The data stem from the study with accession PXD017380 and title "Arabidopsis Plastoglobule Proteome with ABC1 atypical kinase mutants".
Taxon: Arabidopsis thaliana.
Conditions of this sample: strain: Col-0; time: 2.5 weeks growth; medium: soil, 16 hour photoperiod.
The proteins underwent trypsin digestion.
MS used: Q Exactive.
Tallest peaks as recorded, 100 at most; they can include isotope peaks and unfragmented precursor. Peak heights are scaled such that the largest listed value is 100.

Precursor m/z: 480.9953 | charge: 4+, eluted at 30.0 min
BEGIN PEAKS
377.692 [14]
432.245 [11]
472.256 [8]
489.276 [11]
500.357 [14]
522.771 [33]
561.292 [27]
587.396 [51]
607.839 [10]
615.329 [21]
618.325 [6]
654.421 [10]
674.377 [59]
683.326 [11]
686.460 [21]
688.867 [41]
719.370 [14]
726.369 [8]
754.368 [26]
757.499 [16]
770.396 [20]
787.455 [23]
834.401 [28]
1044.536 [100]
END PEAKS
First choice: FYAYFGKPIDTEGREK
Reliability: very strong, 99%
Modified residues: none
Formula: C90H129N21O26
Calculated monoisotopic mass: 1919.9418 Da
Bond coverage: 8 of 15
Stretches of unproven order: F1-A3, G6-K7, P8-I9, G13-K16
Fragment matches:
| m/z | ion |
|---|---|
| 489.276 | y4+ |
| 618.325 | y5+ +E |
| 719.370 | y6+ +T |
| 834.401 | y7+ +D |
| 1044.536 | y9+ +PI |
| 522.771 | y9++ |
| 615.329 | y11++ +GK |
| 688.867 | y12++ +F |
| 770.396 | y13++ +Y |
| 472.256 | y4-NH3+ |
Probable co-eluting peptide: RHPEYAVSVLLR (3+), giving y4+ 500.357, b5+ 683.326, y6+ 686.460, b6+ 754.368, y7+ 757.499